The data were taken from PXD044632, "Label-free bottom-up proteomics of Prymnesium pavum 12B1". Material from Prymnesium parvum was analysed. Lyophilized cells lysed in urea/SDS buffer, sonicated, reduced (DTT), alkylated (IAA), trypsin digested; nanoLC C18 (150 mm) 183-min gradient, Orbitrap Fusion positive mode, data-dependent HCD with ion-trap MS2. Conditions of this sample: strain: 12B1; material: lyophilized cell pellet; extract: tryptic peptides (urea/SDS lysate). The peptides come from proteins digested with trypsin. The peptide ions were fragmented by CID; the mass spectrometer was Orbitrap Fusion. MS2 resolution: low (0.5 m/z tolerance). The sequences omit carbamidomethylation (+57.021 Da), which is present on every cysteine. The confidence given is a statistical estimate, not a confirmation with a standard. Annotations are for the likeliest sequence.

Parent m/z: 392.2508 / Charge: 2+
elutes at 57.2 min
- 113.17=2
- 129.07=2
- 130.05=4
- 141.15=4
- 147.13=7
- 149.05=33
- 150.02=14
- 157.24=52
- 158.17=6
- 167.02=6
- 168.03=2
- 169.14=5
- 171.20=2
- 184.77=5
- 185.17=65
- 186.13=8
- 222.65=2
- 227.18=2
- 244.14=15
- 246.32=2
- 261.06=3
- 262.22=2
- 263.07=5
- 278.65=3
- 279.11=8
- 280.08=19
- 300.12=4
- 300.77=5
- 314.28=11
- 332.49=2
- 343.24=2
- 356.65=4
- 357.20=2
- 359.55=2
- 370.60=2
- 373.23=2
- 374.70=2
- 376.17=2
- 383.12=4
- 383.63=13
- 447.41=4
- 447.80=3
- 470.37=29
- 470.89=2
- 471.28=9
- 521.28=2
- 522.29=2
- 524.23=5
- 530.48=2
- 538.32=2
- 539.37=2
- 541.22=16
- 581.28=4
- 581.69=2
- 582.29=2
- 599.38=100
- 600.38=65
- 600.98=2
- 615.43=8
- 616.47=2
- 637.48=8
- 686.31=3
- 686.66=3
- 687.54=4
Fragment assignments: 147.13 y1 +K, 373.23 y3 +LL, 470.37 y4 +P, 599.38 y5 +E, 185.17 b2 +AL, 314.28 b3 +E, 637.48 b6 +PLL, 157.24 a2
Best hit: ALEPLLK, 98%
Formula: C37H66N8O10 | Monoisotopic mass: 782.4902 Da | Precursor mass error: -4.0 ppm